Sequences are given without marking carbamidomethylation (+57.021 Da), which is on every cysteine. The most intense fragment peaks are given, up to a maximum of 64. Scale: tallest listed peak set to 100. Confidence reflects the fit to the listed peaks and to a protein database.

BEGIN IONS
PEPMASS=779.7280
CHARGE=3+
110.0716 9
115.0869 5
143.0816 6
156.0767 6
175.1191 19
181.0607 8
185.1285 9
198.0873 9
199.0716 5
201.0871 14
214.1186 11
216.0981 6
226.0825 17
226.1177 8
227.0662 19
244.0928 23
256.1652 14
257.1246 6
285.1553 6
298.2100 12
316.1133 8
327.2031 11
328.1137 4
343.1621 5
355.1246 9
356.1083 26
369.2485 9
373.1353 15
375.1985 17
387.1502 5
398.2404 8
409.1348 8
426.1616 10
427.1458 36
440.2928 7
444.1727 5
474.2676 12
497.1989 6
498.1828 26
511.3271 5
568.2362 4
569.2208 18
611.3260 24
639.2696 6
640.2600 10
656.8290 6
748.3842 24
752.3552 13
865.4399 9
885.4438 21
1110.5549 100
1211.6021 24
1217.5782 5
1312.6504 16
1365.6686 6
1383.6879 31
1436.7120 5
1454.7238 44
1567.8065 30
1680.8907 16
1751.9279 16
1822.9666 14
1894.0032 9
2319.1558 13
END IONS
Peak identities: 175.1191 = y1, 375.1985 = y3, 474.2676 = y4, 611.3260 = y5, 748.3842 = y6, 885.4438 = y7, 1110.5549 = y9, 1211.6021 = y10, 1312.6504 = y11, 656.8290 = y11 2+, 1383.6879 = y12, 1454.7238 = y13, 1567.8065 = y14, 1680.8907 = y15, 1751.9279 = y16, 1822.9666 = y17, 1894.0032 = y18, 244.0928 = b2, 373.1353 = b3, 444.1727 = b4, 1365.6686 = y12-H2O, 1436.7120 = y13-H2O, 226.0825 = b2-H2O, 227.0662 = b2-NH3, 355.1246 = b3-H2O, 356.1083 = b3-NH3, 426.1616 = b4-H2O, 427.1458 = b4-NH3, 497.1989 = b5-H2O, 498.1828 = b5-NH3, 568.2362 = b6-H2O, 569.2208 = b6-NH3, 639.2696 = b7-H2O, 640.2600 = b7-NH3, 752.3552 = b8-H2O, 865.4399 = b9-H2O, 216.0981 = a2, 115.0869 = AA-CO internal, 143.0816 = AA internal, 185.1285 = AL internal, 201.0871 = EA internal, 214.1186 = AAA internal, 226.1177 = PQ internal, 256.1652 = AAL internal, 285.1553 = AAAA internal, 298.2100 = ALL internal, 316.1133 = DEA internal, 327.2031 = AAAL internal, 343.1621 = EAAA internal, 369.2485 = AALL internal, 387.1502 = DEAA internal, 110.0716 = imm. H
Candidate sequences:
#1 QDEAAAALLAATTPQHHHVAER (99%)
Elemental formula: C99H157N33O33
Theoretical neutral mass: 2336.1622 Da
Error: +0.0 ppm
Order taken from the database: Q1-D2, P14-Q15, A20-E21

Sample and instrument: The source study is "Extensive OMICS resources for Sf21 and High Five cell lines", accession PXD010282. Species listed for the study: Spodoptera frugiperda and Trichoplusia ni. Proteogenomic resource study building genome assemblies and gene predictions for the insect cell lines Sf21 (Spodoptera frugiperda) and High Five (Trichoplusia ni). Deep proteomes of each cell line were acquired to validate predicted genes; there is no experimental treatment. Digestion: trypsin. The software merged each recognised isotope cluster into one peak at charge 1.